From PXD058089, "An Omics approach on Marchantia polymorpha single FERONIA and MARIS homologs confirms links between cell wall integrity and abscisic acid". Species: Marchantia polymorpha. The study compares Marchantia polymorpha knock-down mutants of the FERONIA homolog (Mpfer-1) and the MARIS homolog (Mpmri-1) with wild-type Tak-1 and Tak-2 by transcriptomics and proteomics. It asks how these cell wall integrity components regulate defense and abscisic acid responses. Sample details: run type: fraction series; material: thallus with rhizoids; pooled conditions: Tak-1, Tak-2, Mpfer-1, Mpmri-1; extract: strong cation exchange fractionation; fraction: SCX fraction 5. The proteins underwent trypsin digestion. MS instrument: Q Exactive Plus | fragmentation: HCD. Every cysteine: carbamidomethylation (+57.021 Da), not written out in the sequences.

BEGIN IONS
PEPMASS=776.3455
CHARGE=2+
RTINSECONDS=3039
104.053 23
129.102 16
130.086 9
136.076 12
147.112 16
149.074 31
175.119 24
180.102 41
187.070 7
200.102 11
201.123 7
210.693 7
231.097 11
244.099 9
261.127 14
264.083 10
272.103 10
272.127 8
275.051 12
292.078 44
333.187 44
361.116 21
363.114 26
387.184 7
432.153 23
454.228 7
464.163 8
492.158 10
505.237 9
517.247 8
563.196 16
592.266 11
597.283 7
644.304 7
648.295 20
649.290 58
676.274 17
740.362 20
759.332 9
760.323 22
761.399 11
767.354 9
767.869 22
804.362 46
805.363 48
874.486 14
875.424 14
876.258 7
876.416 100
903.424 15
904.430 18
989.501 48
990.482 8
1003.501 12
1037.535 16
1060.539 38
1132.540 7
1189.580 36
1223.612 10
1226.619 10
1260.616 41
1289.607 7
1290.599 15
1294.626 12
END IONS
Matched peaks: 104.053 imm. M; 175.119 y1+; 264.083 a2+; 292.078 b2+; 333.187 y3+; 361.116 int CAE; 363.114 b3+; 432.153 int CAEA; 464.163 a4+; 492.158 b4+; 505.237 y5+; 563.196 b5+; 592.266 y6+; 649.290 y7+; 676.274 b6+; 759.332 y8-H2O+; 760.323 y8-NH3+; 876.416 y9+; 989.501 y10+; 1060.539 y11+; 1189.580 y12+; 1260.616 y13+
Proposed peptides:
- MCAEAIVQGSGN(+0.98)GTR (98%)
Molecular formula: C60H102N20O24S2 | Bonds covered: 10 of 14 | Observed mass: 1550.676 Da | Residues the ladder does not order: M1-C2, V7-Q8, G11-N12, G13-T14